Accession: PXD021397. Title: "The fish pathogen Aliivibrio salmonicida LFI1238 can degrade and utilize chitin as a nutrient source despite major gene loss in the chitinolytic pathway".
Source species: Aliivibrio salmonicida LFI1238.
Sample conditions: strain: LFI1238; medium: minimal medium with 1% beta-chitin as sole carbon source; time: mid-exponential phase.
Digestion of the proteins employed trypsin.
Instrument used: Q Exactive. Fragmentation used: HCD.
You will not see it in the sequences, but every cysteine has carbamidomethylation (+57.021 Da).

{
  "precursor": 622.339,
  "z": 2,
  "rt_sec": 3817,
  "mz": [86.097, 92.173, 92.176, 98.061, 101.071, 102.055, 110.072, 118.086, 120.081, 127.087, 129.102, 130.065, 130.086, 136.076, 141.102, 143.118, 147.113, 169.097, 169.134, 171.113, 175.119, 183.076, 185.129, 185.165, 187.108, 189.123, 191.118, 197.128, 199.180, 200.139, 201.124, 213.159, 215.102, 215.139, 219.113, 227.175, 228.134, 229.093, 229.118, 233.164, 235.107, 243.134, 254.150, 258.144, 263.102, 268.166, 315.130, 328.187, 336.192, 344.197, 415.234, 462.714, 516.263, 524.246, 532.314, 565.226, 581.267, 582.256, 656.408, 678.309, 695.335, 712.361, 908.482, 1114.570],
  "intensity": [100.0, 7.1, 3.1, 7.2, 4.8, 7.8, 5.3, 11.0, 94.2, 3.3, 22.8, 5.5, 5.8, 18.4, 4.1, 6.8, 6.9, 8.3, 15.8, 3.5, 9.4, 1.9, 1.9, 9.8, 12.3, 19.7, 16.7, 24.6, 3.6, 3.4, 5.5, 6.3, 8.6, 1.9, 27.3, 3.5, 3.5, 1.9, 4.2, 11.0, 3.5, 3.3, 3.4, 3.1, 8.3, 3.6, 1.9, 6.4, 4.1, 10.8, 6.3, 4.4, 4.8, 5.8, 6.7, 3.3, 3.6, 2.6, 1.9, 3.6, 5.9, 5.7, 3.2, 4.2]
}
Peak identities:
- imm L/I, 86.097
- a1, 102.055
- y1, 118.086
- imm F, 120.081
- internal PV-CO, 169.134
- y2-H2O, 171.113
- b2-H2O, 183.076
- y2, 189.123
- internal FA-CO, 191.118
- internal PV, 197.128
- internal NL-CO, 200.139
- internal FA, 219.113
- internal NL, 228.134
- internal NN, 229.093
- internal GIP, 268.166
- b3, 315.130
- y3, 336.192
- internal PVF, 344.197
- internal PVFA, 415.234
- b5-H2O, 524.246
- y5, 532.314
- b6-H2O, 581.267
- b6-NH3, 582.256
- b7-NH3, 695.335
- b7, 712.361
- b9, 908.482
ID: EANNLGIPVFAV
Confidence: 0.75
Close rivals: none of these (confidence 0.25)